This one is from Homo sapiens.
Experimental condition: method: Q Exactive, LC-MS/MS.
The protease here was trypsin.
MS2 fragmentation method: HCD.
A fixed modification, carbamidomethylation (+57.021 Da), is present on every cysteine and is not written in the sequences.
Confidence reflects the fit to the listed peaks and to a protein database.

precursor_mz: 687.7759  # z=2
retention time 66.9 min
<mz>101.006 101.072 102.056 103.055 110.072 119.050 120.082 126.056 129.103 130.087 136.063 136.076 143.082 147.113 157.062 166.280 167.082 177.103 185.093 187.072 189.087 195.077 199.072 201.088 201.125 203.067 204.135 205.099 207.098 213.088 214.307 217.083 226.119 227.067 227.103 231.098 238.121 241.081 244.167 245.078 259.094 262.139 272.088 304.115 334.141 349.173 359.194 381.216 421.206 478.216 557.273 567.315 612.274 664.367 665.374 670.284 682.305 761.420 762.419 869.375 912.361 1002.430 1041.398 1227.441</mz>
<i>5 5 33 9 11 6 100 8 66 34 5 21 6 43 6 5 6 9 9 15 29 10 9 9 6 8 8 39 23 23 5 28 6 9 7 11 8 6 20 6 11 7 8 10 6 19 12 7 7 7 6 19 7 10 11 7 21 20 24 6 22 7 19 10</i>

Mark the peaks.
147.113 y1
262.139 y2
349.173 y3
478.216 y4
682.305 y6
912.361 y8
1041.398 y9
205.099 b2
334.141 b3
129.103 y1-H2O
130.087 y1-NH3
177.103 a2
102.056 imm E
120.082 imm F

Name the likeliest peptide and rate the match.
FGEEN(+0.98)DGFESDK (prob. 0.99)

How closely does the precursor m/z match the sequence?
The expected m/z is 687.7702, making the error +8.2 ppm.